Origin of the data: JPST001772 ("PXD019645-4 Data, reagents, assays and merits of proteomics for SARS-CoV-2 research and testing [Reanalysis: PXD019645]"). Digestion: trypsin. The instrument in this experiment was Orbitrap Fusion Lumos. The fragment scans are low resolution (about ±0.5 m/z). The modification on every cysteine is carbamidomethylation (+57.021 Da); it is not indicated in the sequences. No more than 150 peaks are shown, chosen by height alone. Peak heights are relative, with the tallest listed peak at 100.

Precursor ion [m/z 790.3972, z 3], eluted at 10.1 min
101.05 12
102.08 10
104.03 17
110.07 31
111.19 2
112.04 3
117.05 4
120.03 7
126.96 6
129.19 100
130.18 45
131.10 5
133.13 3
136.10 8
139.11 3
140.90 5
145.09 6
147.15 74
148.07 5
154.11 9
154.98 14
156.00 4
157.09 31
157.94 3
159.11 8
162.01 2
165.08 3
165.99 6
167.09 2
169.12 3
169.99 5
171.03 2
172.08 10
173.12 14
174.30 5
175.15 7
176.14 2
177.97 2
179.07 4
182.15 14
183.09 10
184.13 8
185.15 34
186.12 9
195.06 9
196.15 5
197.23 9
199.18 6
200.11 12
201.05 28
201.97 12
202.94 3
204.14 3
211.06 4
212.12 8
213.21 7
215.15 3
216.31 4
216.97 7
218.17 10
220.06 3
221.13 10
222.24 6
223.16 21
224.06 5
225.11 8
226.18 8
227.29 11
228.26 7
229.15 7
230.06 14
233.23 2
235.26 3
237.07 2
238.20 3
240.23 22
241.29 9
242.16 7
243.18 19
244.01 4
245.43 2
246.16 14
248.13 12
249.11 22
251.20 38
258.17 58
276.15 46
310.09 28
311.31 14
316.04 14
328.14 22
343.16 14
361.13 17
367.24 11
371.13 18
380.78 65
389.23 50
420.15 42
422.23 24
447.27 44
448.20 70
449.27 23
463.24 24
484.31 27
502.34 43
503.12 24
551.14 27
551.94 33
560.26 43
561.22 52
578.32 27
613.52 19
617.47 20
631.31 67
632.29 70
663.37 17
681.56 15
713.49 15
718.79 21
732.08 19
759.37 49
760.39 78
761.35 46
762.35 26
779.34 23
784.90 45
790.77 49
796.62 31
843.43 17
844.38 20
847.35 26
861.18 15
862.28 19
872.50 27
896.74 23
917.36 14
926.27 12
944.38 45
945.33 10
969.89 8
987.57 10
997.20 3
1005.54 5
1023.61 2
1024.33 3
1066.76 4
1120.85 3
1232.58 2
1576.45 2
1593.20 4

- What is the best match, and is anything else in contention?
  QAQHLAETGSNMNDLKELLEK
ID confidence: 0.99

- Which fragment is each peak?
  - 129.19: y1-H2O+
- 760.39: b7-H2O+
- 147.15: y1+
- 448.20: b4-NH3+
- 632.29: b6-NH3+
- 631.31: y5+
- 258.17: y2-H2O+
- 389.23: y3+
- 759.37: y6+
- 276.15: y2+
- 761.35: b7-H2O+ M+1
- 560.26: b5-H2O+ or b11-H2O++
- 502.34: y4+
- 110.07: immonium H
- 796.62: y14++
- 310.09: b3-H2O+
- 578.32: b5+
- 872.50: y7+
- 484.31: y4-H2O+
- 449.27: b4-NH3+ M+1
- 896.74: y16++
- 328.14: b3+
- 104.03: immonium M
- 861.18: y15++ or b16-H2O++
- 681.56: y18+++
- 182.15: b2-H2O+
- 101.05: a1+
- 200.11: b2+
- 172.08: a2+
- 987.57: y8+
- 1005.54: b10-H2O+
- 1023.61: b10+
- 233.23: b4++
- 1232.58: y10+